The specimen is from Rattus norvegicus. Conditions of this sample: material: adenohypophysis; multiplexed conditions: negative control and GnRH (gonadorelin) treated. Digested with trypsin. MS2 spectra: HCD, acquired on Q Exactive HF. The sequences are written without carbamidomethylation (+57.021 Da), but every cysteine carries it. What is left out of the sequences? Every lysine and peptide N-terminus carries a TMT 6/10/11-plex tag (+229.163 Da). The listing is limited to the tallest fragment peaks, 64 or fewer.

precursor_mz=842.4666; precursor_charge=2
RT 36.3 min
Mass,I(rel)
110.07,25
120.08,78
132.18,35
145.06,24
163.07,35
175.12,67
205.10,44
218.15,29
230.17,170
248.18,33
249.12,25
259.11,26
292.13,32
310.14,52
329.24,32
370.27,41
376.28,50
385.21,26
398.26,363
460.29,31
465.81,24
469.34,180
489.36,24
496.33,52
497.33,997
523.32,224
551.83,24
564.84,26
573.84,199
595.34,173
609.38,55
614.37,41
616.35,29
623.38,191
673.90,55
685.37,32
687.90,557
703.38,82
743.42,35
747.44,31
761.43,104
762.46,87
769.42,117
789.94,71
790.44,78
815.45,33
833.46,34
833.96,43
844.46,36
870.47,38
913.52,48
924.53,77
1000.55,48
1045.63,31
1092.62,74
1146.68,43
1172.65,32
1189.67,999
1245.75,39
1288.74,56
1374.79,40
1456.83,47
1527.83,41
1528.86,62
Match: KITEDTVEFGS
ID confidence: near certain
Other candidates: none close
Modified residues: only the fixed ones
Theoretical neutral mass: 1682.9133 Da
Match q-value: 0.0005
Source protein: ATP-binding cassette sub-family D member 3 (Abcd3, P16970)
Position in protein: 649-659
Fragment matches: immonium F (120.08), y2-H2O (145.06), y2 (163.07), cleaved tag (230.17), y3-H2O (292.13), y3 (310.14), b5^2+ (523.32), b6-H2O^2+ (564.84), b6^2+ (573.84), b7-H2O^2+ (614.37), b7^2+ (623.38), b8^2+ (687.90), b9^2+ (761.43), b10^2+ (789.94), b10^2+ M+1 (790.44), prec-H2O^2+ (833.46), prec-H2O^2+ M+1 (833.96), b5 (1045.63), b6 (1146.68), b7 (1245.75), b8 (1374.79)
Probably mixed in: DVATSPISPTENNTTPPDALTR (3+), giving y1 (175.12), y4 (460.29), b4 (616.35), b5 (703.38), y7 (769.42), y8 (870.47), b7 (913.52), b8 (1000.55)